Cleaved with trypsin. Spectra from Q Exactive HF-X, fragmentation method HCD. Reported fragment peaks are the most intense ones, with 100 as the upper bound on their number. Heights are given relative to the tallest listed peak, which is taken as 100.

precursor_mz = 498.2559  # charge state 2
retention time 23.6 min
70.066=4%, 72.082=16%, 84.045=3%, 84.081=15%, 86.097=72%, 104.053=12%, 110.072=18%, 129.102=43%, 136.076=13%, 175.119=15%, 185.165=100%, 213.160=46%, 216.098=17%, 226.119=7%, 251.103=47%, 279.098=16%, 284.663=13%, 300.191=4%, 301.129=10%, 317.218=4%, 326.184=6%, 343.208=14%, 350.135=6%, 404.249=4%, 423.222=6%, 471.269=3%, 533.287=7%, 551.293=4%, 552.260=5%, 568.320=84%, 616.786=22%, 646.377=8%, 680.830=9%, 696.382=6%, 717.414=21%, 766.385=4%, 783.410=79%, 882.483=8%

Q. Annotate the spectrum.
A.
* 404.249 = y(3)
* 646.377 = y(5)
* 717.414 = y(6)
* 279.098 = b(2)
* 350.135 = b(3)
* 129.102 = y(1)-H2O
* 251.103 = a(2)
* 84.045 = immonium E-H2O
* 84.081 = immonium K-NH3
* 86.097 = immonium L/I
* 136.076 = immonium Y

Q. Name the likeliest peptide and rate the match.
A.
1) DYAIEKEK - 98%
Apparently also in the isolation window: IVSQPQPAR [z=2] - y(1) 175.119, b(2) 213.160, b(3) 300.191, y(3) 343.208, y(4) 471.269, y(5) 568.320, y(6) 696.382, y(7) 783.410, y(8) 882.483